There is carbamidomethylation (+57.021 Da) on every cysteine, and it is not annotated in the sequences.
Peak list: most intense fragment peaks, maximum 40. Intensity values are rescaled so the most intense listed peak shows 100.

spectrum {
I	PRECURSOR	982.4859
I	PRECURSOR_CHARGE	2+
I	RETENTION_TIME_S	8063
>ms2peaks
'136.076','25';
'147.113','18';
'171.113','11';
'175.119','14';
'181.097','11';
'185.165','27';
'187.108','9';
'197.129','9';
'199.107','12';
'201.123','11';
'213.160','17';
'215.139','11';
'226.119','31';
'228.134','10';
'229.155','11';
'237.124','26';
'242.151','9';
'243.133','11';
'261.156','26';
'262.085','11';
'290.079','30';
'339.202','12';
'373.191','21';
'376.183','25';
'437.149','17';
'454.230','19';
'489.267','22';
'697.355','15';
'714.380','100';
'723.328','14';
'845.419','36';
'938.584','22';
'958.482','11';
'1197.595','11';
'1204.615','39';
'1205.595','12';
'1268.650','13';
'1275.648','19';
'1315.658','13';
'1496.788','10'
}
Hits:
#1 LVCEFTQQIMPQIDNK (0.99)
Chemical formula: C85H138N22O27S2
Share of listed intensity explained: 59%
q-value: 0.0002
From protein: DOMON domain-containing protein (CELE_Y57G11A.4, O18222)
Observed mass: 1962.957 Da
Fragment matches:
ion	m/z
y1	147.113
a2	185.165
b2	213.160
int(PQ)	226.119
int(QI)	242.151
y2	261.156
int(CE-CO)	262.085
int(CE)	290.079
int(PQI)	339.202
b3	373.191
y3	376.183
int(CEF)	437.149
int(PQID)	454.230
y4	489.267
y6-NH3	697.355
y6	714.380
y7	845.419
y10-NH3	1197.595
y11	1315.658

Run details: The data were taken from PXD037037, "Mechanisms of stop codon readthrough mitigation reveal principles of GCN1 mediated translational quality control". The study's record names Caenorhabditis elegans and Homo sapiens. Peptides were produced with trypsin as the protease. Peptides were fragmented with HCD and the spectra were recorded on Q Exactive HF.